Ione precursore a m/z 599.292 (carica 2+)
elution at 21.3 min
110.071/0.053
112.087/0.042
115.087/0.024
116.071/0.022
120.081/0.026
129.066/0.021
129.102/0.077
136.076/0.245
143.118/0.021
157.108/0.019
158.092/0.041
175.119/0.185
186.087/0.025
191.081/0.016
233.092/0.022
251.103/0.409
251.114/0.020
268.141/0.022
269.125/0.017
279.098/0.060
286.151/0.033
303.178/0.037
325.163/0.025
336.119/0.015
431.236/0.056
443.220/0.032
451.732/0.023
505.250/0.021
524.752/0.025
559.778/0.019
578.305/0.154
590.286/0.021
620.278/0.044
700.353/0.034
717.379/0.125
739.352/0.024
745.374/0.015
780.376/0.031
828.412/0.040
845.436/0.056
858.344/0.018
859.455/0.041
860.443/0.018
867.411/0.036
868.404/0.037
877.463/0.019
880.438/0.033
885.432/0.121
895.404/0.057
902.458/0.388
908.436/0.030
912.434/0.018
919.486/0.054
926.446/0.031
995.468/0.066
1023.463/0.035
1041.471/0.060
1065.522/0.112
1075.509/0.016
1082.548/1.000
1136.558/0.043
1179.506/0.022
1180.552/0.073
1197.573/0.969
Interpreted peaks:
175.119: y1
303.178: y2
431.236: y3
578.305: y4
919.486: y7
1082.548: y8
279.098: b2
336.119: b3
620.278: b5
895.404: b7
1023.463: b8
157.108: y1-H2O
158.092: y1-NH3
286.151: y2-NH3
717.379: y5-NH3
845.436: y6-NH3
902.458: y7-NH3
451.732: y7-NH3++
1065.522: y8-NH3
251.103: a2
867.411: a7
995.468: a8
590.286: precursor-H2O++
1197.573: precursor
186.087: int(GQ)
505.250: int(YGQR)
112.087: immonium R-NH3
120.081: immonium F
136.076: immonium Y
Rank 1: DYGQRFQQR
Match confidence: firm, 99%
Mods: none
Chemical formula: C51H76N18O16
Monoisotopic mass: 1196.5687 Da
Protein: Kin of IRRE-like protein 1 (KIRREL1, Q96J84)
Residues: 744-752
Order taken from the database: Q4-R5

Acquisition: This one is from Homo sapiens. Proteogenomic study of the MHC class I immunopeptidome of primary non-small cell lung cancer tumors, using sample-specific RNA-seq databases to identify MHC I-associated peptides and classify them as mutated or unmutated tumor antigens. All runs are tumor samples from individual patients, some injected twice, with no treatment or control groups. The sample: material: lung tumor tissue; clinical group: non-small cell lung carcinoma; extract: MHC class I immunoprecipitation (W6/32), eluted peptides. Enzyme field: none; sample not digested. Measurements were performed with orbitrap as the instrument.